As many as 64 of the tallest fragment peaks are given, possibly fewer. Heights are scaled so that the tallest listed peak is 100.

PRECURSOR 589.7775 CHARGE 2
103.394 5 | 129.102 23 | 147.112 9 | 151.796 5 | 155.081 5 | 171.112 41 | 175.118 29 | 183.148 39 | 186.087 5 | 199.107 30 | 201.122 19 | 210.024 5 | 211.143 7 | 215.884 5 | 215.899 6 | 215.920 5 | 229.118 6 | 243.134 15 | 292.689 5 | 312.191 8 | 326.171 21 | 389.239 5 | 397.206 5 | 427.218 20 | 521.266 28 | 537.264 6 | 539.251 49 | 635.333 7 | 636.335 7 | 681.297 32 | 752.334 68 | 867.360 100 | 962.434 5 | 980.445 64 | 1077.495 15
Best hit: TPLDAC(cam)GTTSR
Assignment confidence: 99%
Modifications: carbamidomethylation on C6 | Formula: C46H79N15O19S | Bonds covered: 7 of 10 | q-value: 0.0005 | Protein match: Neural cell adhesion molecule 2 (NCAM2, A0A2B4S6C7) | Position in protein: 584-594 | Species: Stylophora pistillata | Order not fixed by the main ion series: G7-S10
Fragment matches:
171.112 a2
175.118 y1
183.148 internal-PL-28
199.107 b2
201.122 internal-LD-28
211.143 internal-PL
229.118 internal-LD
312.191 b3
326.171 internal-PLD
397.206 internal-PLDA
427.218 b4
521.266 y5
539.251 y10^2+
681.297 y6
752.334 y7
867.360 y8
962.434 y9-18
980.445 y9
1077.495 y10

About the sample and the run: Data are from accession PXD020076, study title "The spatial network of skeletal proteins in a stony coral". Organism: Stylophora pistillata. Bleached skeletal powder cross-linked with BS3 (5 or 10 mM), decalcified in 0.5 M EDTA into soluble and insoluble fractions, SDS-PAGE stacked, in-gel trypsin digestion; C18 reversed-phase LC-MS/MS on Q Exactive HF, cross-link search. Peptides were generated by digestion with trypsin. Source instrument: Q Exactive HF.